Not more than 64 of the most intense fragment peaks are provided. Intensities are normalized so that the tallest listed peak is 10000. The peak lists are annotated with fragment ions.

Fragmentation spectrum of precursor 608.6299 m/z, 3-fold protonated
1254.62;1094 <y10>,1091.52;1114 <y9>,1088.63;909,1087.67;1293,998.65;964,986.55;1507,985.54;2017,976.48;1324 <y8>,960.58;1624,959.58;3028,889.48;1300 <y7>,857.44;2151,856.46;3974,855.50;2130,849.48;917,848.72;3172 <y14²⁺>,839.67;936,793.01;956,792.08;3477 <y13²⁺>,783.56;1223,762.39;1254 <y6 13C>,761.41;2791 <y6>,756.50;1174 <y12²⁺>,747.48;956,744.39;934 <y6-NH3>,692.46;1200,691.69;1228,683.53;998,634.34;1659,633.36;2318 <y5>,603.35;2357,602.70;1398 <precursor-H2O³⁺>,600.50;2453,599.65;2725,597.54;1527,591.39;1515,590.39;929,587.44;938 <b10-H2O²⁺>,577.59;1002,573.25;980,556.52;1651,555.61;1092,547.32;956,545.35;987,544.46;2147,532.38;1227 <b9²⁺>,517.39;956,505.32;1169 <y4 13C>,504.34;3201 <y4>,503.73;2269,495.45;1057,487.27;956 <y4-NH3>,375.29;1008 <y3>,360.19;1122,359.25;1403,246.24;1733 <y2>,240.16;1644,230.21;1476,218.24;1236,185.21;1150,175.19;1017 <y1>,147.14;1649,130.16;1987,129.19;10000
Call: KLAEKYDSQQEEEAR
Probability correct: 99%
Mods: none; Theoretical neutral mass: 1822.8697 Da; Precursor error: -1.0 ppm; Share of listed intensity explained: 30%; Backbone bonds with an ion: 13 of 14; Order not shown by the fragments: E4-K5

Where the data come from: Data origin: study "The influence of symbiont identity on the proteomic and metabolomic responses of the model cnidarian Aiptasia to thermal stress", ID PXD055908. The sample derives from Exaiptasia diaphana. The sample: material: host tissue fraction (symbionts removed). The protease used was trypsin. Instrument used: Orbitrap Fusion Lumos. Fragmentation used: HCD. Fragment m/z values are accurate only to about 0.5.